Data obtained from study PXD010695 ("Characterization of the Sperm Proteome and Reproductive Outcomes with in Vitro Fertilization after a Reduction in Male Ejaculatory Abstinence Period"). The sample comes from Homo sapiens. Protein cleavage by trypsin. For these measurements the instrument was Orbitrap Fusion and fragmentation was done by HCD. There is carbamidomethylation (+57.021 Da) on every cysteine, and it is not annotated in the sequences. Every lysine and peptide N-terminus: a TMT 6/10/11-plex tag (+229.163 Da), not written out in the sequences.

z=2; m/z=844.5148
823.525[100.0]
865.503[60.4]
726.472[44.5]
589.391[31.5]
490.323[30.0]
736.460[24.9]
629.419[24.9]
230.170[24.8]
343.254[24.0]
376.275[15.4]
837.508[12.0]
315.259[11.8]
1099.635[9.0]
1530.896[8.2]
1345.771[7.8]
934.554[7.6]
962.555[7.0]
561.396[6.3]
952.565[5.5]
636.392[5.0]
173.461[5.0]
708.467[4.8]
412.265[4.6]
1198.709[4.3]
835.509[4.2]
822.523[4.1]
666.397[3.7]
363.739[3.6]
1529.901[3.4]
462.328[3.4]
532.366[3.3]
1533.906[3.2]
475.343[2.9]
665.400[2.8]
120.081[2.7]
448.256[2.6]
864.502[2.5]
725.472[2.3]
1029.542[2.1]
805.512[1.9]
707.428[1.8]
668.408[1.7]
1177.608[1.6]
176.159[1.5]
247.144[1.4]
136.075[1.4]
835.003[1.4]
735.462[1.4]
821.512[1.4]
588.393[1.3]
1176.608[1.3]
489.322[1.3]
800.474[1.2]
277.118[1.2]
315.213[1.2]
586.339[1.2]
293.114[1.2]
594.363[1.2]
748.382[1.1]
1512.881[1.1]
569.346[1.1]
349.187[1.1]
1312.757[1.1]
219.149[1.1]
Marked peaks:
- y1 +K, 376.275
- y2 +V, 475.343
- y3 +G, 532.366
- y4 +P, 629.419
- y5 +P, 726.472
- y5^2, 363.739
- y6 +P, 823.525
- y6^2, 412.265
- y7 +E, 952.565
- y8 +F, 1099.635
- y9 +V, 1198.709
- y10 +F, 1345.771
- b1 +I, 343.254
- b2 +F, 490.323
- b3 +V, 589.391
- b4 +F, 736.460
- b5 +E, 865.503
- b6 +P, 962.555
- b10, 1312.757
- y7-H2O, 934.554
- a1, 315.259
- a2, 462.328
- a3, 561.396
- a4, 708.467
- a5, 837.508
- precursor-H2O^2, 835.509
- FV-CO internal, 219.149
- FV internal, 247.144
- FE internal, 277.118
- PPPG internal, 349.187
- PPPGV internal, 448.256
- immonium F, 120.081
- whole tag, 230.170
Putative peptide: IFVFEPPPGVK
Match confidence: near certain
Alternatives: n/a
Modified residues: only the fixed ones
Chemical formula: C78[13C]8H132N14[15N]2O18
Precursor mass error: +2.1 ppm
Matched intensity: 88%
Bonds covered: 10 of 10
Protein: Cytoplasmic dynein 1 heavy chain 1 (DYNC1H1, Q14204)
Protein's organism: Homo sapiens
Observed mass: 1687.015 Da
Order not fixed by the main ion series: none
Probably co-isolated: ADAVTLDGGFIYEAGLAPYK (3+), giving b4 586.339, y3 636.392, y4 707.428, b6 800.474, b9 1029.542, b10 1176.608